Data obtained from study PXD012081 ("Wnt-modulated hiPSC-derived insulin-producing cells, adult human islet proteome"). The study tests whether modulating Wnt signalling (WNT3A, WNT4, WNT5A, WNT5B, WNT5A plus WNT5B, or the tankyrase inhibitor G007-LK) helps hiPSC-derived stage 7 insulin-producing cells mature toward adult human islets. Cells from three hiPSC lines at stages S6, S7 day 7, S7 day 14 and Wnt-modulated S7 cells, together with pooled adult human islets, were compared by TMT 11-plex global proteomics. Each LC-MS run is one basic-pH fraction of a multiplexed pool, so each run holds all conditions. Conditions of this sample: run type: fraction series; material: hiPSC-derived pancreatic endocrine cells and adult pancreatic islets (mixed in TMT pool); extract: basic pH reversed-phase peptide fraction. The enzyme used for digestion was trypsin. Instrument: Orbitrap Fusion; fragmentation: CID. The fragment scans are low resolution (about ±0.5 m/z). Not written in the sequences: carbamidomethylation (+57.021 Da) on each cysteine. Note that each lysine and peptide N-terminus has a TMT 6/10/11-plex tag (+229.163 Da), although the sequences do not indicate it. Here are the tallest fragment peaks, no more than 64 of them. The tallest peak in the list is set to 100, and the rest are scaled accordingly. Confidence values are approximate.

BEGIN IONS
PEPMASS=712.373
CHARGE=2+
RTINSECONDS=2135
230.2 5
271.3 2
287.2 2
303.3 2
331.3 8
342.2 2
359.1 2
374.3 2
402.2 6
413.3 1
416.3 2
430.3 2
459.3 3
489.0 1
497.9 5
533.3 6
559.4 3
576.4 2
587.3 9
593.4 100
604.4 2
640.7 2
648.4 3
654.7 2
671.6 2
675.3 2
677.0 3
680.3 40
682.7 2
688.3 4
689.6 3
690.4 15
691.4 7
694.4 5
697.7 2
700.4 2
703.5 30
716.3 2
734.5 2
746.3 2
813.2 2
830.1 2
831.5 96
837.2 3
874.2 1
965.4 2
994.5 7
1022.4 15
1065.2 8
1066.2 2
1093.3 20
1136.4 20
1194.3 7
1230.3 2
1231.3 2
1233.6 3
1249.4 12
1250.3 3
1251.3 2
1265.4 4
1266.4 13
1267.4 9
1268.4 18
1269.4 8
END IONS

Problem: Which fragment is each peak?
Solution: y2-NH3 (271.3), a1 (303.3), b1 (331.3), y3 (359.1), b2 (402.2), y4 (430.3), b3 (459.3), a4 (559.4), b4 (587.3), y5 (593.4), a5 (688.3), y6-H2O (690.4), prec-H2O++ (703.5), b5 (716.3), b6 (831.5), y7 (837.2), y8 (965.4), b7 (994.5), y9 (1022.4), b8 (1065.2), b8 iso1 (1066.2), y10 (1093.3), b9 (1136.4), b10 (1249.4), b10 iso1 (1250.3)

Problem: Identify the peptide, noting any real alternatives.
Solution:
* TAGQEDYAAIR, probability 99%

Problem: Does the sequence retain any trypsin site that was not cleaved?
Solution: No site was missed.

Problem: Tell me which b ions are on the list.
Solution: b1, b2, b3, b4, b5, b6, b7, b8, b9 and b10.

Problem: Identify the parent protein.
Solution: Ras-related protein Ral-A (RALA, P11233), residues 69 to 79 (shared; other genes: 1).

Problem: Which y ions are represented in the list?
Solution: y3, y4, y5, y7, y8, y9 and y10.